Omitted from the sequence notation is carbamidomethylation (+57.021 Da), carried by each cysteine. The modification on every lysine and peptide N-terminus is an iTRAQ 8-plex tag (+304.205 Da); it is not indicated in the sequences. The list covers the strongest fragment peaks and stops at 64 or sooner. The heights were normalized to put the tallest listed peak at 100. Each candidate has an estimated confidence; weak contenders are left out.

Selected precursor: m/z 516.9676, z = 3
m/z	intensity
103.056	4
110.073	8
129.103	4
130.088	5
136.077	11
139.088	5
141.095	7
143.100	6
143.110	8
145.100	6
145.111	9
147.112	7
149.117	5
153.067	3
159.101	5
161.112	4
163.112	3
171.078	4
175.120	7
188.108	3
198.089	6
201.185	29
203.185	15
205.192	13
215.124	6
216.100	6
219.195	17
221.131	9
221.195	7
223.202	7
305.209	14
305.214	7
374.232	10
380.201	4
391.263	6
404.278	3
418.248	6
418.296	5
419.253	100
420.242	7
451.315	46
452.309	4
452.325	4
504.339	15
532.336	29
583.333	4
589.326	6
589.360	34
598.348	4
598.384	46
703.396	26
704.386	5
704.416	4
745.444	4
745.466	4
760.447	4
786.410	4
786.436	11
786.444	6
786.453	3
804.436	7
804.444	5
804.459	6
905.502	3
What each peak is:
- 451.315: y1 +K
- 598.384: y2 +F
- 745.444: y3 +F
- 419.253: b1 +N
- 532.336: b2 +I
- 589.360: b3 +G
- 703.396: b4 +N
- 804.459: b5 +T
- 786.444: b5-H2O
- 391.263: a1
- 504.339: a2
- 305.209: whole tag
Call: NIGNTFFK (99%)
Protein: Peptidyl-prolyl cis-trans isomerase D (PPID, G3XEW7)
Location: 228-235
Species: Felis catus
Measured neutral mass: 1547.881 Da
Residues whose order the peaks leave open: none

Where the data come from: Species: Felis catus. Conditions of this sample: time: 7 days post-infection. The digest was prepared with trypsin. Data acquired on TripleTOF 5600.